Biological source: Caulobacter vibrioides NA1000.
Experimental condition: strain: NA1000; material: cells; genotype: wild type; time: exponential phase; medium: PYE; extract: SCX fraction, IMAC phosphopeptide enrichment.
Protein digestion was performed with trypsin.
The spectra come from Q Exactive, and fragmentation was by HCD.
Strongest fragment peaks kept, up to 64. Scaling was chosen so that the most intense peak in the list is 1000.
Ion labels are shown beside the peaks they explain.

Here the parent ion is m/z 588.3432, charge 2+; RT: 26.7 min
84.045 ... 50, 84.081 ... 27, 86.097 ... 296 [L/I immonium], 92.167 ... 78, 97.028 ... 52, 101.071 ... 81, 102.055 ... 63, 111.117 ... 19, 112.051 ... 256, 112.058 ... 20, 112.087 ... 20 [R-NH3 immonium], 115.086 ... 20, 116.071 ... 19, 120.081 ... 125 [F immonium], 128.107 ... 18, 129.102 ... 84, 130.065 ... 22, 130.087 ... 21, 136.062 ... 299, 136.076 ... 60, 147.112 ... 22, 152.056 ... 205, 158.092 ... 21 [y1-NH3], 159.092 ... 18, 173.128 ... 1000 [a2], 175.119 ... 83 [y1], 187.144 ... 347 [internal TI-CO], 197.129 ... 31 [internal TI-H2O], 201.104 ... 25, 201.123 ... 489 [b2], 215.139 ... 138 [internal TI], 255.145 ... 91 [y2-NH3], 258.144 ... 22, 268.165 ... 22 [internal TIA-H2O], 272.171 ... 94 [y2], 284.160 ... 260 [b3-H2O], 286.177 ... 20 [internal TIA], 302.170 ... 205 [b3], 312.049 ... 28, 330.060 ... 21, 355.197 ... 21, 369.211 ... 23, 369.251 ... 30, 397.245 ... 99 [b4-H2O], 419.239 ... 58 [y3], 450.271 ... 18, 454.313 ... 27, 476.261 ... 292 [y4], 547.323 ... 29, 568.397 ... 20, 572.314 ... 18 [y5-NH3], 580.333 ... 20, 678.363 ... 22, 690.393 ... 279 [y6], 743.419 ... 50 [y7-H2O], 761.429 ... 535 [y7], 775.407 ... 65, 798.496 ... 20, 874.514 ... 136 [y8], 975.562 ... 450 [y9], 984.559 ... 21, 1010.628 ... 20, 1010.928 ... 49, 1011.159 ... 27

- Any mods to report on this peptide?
  No, there is none to report.

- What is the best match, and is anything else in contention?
  TVTIATLGFPR
Estimated confidence: very high

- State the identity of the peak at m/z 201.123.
  The peak at m/z 201.123 comes from b2, that is, the first 2 residues (TV), charge 1+.

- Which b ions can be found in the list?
  b2 and b3.

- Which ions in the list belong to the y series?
  y1, y2, y3, y4, y6, y7, y8 and y9.

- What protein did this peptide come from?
  5-methyltetrahydropteroyltriglutamate--homocysteine methyltransferase (metE, Q9AAW1), residues 2 to 12.